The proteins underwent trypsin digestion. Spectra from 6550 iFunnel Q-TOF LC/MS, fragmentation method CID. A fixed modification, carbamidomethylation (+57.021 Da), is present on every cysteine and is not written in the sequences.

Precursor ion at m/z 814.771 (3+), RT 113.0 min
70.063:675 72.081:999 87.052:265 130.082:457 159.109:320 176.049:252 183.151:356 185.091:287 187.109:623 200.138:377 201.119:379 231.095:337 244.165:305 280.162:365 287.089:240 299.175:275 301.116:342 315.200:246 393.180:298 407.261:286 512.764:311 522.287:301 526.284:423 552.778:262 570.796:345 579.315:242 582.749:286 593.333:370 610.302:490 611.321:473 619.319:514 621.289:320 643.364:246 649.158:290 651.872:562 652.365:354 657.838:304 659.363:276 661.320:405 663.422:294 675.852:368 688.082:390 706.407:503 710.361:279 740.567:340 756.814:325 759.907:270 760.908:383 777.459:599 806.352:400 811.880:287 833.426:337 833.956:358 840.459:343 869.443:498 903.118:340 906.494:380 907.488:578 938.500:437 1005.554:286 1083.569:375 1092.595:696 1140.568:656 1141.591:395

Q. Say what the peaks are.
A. 407.261: y3 +FIK; 522.287: y4 +D; 593.333: y5 +A; 706.407: y6 +L; 777.459: y7 +A; 906.494: y8 +E; 1005.554: y9 +V; 1092.595: y10 +S; 651.872: y12²⁺ +PL; 611.321: b5; 938.500: b8 +LDV; 1140.568: b10 +SD; 570.796: b10²⁺; 619.319: b11²⁺ +P; 675.852: b12²⁺ +L; 833.426: b15²⁺ +SVE; 643.364: y12-NH3²⁺; 907.488: y17-H2O²⁺; 610.302: b11-H2O²⁺; 710.361: b13-H2O²⁺; 759.907: b14-H2O²⁺; 187.109: internal VS; 526.284: internal PLSVE; 70.063: imm P; 72.081: imm V

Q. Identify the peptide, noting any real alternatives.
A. VVFHQLDVSDPLSVEALADFIK, confident

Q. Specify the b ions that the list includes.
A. b5, b8, b10, b11, b12 and b15.

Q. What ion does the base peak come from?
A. The peak at m/z 72.081 belongs to imm V, i.e. the immonium ion of valine.

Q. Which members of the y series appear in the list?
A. y3, y4, y5, y6, y7, y8, y9, y10 and y12.

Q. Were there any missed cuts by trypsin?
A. None were missed.